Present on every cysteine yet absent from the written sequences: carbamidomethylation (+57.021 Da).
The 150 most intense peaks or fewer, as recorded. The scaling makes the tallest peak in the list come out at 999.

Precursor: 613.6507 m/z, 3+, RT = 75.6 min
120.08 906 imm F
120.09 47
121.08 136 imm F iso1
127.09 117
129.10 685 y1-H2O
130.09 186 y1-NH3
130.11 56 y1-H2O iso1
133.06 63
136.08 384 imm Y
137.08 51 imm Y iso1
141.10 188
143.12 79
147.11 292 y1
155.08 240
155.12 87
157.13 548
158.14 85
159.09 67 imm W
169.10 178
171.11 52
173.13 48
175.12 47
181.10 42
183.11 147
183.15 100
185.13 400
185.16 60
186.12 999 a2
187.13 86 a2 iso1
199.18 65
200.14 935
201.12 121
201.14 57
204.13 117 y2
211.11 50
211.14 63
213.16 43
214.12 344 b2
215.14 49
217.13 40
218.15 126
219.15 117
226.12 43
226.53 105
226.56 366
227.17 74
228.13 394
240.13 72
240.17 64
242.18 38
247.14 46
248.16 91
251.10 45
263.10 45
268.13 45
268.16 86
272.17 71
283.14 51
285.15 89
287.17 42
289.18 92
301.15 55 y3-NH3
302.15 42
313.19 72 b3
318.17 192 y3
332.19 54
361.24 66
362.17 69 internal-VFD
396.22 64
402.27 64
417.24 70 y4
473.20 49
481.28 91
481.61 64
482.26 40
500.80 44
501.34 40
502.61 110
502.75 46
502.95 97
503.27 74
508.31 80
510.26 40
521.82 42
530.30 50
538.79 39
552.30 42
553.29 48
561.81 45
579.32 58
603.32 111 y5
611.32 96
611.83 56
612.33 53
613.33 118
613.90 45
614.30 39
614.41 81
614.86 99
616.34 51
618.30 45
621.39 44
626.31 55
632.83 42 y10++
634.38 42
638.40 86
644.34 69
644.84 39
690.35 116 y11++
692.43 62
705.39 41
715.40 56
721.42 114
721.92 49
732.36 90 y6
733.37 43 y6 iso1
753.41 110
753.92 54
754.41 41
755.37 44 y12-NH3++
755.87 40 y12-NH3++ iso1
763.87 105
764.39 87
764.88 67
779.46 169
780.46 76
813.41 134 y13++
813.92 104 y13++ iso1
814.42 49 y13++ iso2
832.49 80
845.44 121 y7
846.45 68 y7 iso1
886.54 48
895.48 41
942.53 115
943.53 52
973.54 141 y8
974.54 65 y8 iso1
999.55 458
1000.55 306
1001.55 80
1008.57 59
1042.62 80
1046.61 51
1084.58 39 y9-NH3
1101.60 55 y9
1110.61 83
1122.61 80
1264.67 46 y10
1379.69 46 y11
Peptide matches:
* NVVFDYQKLEWVNGK [0.99]
Formula: C86H127N21O24
Calculated monoisotopic mass: 1837.9363 Da
Error: -3.3 ppm
Intensity explained: 36%
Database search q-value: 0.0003
From protein: Glutamate--tRNA ligase (gltX, H9UC47)
Protein's organism: Fervidobacterium pennivorans
Residues the ladder does not order: N1-V2
Likely interfering peptide: AIFPGIQGGPLM(ox)HVIAAK, charge 3, m/z 612.68; its peaks: b2 185.13, y2 218.15, y3 289.18, b3 332.19, y4 402.27, y6 638.40

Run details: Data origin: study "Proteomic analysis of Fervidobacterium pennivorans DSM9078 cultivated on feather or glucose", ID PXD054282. The biological source of the sample is Fervidobacterium pennivorans DSM 9078. Recorded for this sample: strain: DSM 9078; genome: CP003260. Enzyme: trypsin. The spectra were recorded on Orbitrap Exploris 480.